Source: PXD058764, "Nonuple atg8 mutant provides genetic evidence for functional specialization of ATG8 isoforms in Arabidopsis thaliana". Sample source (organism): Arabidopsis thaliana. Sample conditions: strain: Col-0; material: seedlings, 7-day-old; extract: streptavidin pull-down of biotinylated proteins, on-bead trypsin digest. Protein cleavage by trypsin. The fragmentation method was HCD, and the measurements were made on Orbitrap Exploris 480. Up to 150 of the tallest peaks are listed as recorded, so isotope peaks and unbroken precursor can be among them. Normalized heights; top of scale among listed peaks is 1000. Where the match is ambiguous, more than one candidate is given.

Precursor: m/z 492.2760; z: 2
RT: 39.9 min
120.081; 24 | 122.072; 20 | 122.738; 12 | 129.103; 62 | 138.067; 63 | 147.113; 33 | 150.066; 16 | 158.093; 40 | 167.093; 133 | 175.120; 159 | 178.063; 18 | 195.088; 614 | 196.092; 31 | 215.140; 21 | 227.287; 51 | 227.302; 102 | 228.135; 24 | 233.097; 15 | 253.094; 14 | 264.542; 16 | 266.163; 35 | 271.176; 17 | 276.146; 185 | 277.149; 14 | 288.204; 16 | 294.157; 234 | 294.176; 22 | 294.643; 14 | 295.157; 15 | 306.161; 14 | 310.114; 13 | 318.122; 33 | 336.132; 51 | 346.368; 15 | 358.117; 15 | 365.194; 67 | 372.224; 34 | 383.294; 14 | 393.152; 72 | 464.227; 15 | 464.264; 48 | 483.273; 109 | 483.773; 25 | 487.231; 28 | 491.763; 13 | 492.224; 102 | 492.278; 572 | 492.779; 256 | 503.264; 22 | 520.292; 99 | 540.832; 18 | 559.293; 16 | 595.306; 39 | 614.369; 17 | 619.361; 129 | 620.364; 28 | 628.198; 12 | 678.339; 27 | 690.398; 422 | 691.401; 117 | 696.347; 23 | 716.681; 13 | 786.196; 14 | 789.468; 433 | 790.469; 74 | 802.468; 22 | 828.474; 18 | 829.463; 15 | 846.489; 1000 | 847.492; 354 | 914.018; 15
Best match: HGVAVMTIR
Confidence: 0.99
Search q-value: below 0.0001; Measured neutral mass: 982.537 Da; Order taken from the database: none
What each peak is:
y8: 846.489
b2: 195.088
p(2+): 492.278
y7: 789.468
y6: 690.398
y8 13C: 847.492
p(2+) 13C: 492.779
b3: 294.157
b3-H2O: 276.146
y1: 175.120
a2: 167.093
y5: 619.361
y6 13C: 691.401
p-H2O(2+): 483.273
y4: 520.292
y7 13C: 790.469
b4: 365.194
b5: 464.264
y1-NH3: 158.093
b6: 595.306
a3: 266.163
y3-NH3: 372.224
b2 13C: 196.092
y5 13C: 620.364
b7-H2O: 678.339
p-H2O(2+) 13C: 483.773
internal-GVA: 228.135
b7: 696.347
y4-NH3: 503.264
internal-TI: 215.140
y8-H2O: 828.474
y2-NH3: 271.176
y2: 288.204
y8-NH3: 829.463
internal-MT: 233.097
b3 13C: 295.157
b3-H2O 13C: 277.149